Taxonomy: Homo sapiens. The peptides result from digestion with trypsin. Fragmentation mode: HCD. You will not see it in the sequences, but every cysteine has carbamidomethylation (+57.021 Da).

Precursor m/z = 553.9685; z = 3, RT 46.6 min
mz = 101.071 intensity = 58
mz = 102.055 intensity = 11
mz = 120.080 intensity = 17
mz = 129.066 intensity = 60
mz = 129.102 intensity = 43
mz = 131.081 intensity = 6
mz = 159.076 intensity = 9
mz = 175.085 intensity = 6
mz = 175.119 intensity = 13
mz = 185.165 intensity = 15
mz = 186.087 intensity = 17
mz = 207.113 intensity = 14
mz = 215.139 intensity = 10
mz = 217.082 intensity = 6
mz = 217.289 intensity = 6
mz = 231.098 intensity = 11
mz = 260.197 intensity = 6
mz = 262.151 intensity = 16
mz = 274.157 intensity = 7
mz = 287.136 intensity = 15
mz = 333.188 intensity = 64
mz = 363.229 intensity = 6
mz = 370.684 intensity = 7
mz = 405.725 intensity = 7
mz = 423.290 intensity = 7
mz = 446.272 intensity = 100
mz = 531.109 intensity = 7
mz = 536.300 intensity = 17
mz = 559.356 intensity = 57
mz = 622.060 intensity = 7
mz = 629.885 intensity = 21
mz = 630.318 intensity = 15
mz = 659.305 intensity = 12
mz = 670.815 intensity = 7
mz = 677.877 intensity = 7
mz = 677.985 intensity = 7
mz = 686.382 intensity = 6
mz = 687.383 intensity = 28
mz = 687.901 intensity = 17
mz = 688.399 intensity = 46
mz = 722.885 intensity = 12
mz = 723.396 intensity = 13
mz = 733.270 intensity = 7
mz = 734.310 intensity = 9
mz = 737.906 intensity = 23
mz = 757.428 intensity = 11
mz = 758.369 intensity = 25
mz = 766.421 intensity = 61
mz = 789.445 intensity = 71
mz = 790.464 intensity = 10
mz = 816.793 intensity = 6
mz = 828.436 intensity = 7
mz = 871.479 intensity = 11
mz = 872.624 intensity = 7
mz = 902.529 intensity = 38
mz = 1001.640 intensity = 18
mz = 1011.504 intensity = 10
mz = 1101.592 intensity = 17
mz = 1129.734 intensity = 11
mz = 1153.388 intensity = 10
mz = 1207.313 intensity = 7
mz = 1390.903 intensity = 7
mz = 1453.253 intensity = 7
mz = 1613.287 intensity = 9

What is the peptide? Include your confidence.
GAGTN[Deamidated]EKVLTEIIASR
Reliability: 99%

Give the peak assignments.
101.07 (a2+), 102.06 (imm(E)), 129.07 (b2+), 131.08 (int. GT-CO), 159.08 (int. GT), 175.12 (y1+), 186.09 (b3+), 215.14 (int. LT), 217.08 (int. TN[Deamidated]), 231.10 (int. TE), 262.15 (y2+), 287.14 (b4+), 333.19 (y3+), 370.68 (b8-H2O++), 446.27 (y4+), 559.36 (y5+), 659.31 (b7+), 687.38 (y12++), 688.40 (y6+), 737.91 (y13++), 758.37 (b8+), 766.42 (y14++), 789.45 (y7+), 902.53 (y8+)